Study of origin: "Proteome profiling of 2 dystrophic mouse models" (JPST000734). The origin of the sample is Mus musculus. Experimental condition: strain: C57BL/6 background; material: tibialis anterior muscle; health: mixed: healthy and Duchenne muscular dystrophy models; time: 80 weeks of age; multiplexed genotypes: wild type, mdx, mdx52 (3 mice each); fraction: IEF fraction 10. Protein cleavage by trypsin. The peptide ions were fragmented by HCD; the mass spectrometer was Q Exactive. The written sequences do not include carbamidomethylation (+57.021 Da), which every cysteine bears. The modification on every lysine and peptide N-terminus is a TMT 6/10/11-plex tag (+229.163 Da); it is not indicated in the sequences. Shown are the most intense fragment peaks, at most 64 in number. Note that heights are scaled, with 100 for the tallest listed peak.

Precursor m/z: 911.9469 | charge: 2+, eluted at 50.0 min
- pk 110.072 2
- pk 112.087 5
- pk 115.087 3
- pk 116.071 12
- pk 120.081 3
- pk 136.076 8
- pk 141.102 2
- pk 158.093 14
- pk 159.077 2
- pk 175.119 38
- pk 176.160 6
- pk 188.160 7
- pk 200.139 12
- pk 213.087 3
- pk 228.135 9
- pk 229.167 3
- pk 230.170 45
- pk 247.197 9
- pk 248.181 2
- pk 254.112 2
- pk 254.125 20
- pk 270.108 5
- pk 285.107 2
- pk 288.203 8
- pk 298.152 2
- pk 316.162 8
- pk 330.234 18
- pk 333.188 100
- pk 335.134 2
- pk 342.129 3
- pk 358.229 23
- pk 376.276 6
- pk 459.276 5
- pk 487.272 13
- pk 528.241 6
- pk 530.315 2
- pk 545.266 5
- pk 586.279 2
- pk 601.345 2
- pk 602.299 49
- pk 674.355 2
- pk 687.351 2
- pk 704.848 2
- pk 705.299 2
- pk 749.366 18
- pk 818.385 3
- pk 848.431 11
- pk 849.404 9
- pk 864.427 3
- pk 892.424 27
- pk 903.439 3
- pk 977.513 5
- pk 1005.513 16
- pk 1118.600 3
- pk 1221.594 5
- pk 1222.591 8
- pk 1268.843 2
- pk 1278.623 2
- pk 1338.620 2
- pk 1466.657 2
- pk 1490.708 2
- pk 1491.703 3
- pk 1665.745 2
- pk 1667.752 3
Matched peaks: 175.119 y1, 333.188 y3, 545.266 y5, 705.299 y6, 818.385 y7, 1221.594 y10, 358.229 b1, 487.272 b2, 602.299 b3, 749.366 b4, 892.424 b5, 1005.513 b6, 1118.600 b7, 1278.623 b8, 1490.708 b10, 158.093 y1-NH3, 316.162 y3-NH3, 528.241 y5-NH3, 330.234 a1, 459.276 a2, 864.427 a5, 977.513 a6, 903.439 prec-NH3²⁺, 159.077 int(GT), 213.087 int(PD), 270.108 int(PDG), 112.087 R-NH3 immonium, 120.081 F immonium, 230.170 tag ion, 1222.591 y10+i, 1491.703 b10+i
Match: QEDFE[+14.0157]LLCPDGTR
Posterior probability: 0.90
Modifications: methylation on E5; Mass error: +1.2 ppm; Share of listed intensity explained: 73%; Observed mass: 1821.879 Da; Order not shown by the fragments: P9-D10, G11-T12